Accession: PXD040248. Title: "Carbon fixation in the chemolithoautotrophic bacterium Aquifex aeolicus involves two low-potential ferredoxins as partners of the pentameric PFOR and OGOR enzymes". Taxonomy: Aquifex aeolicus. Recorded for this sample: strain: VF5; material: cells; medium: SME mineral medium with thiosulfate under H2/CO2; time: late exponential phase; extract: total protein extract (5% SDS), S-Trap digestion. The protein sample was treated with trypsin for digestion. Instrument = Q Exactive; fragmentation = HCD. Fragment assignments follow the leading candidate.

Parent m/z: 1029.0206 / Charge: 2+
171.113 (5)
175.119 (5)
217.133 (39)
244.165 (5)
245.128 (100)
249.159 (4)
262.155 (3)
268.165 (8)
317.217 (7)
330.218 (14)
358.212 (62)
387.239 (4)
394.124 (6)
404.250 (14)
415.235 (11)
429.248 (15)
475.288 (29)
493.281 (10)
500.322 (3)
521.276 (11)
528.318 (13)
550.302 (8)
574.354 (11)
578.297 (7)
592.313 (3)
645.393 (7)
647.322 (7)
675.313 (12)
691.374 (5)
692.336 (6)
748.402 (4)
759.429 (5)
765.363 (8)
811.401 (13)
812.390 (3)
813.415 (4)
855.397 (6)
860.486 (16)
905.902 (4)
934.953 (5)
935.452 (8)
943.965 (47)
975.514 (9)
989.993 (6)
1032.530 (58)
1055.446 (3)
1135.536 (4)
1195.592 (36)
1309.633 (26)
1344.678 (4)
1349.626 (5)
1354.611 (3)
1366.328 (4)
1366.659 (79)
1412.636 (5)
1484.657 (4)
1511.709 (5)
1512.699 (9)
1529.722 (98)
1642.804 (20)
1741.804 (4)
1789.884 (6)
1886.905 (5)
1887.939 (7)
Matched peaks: 317.217 -> y3, 404.250 -> y4, 475.288 -> y5, 574.354 -> y6, 645.393 -> y7, 759.429 -> y8, 860.486 -> y9, 975.514 -> y10, 1032.530 -> y11, 1195.592 -> y12, 1309.633 -> y13, 1366.659 -> y14, 1529.722 -> y15, 765.363 -> y15++, 1642.804 -> y16, 1789.884 -> y17, 943.965 -> y18++, 171.113 -> b2, 268.165 -> b3, 415.235 -> b4, 528.318 -> b5, 691.374 -> b6, 748.402 -> b7, 1412.636 -> b13, 1349.626 -> y14-NH3, 675.313 -> y14-NH3++, 1511.709 -> y15-H2O, 1512.699 -> y15-NH3, 934.953 -> y18-H2O++, 935.452 -> y18-NH3++, 387.239 -> a4, 500.322 -> a5, 217.133 -> internal-PF-CO, 245.128 -> internal-PF, 358.212 -> internal-PFI, 521.276 -> internal-PFIY, 578.297 -> internal-PFIYG, 692.336 -> internal-PFIYGN
Possible sequences: {"AVPFIYGNYGDTNAVASGLK": "99%"}
Mods: none; Elemental formula: C94H141N23O29; Calculated monoisotopic mass: 2056.0266 Da; Precursor error: +0.0 ppm; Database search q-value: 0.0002; From protein: Ferredoxin oxidoreductase beta subunit (forB2, O67230); Organism: Aquifex aeolicus; Neutral mass: 2056.027 Da; Stretches of unproven order: A1-V2, G18-K20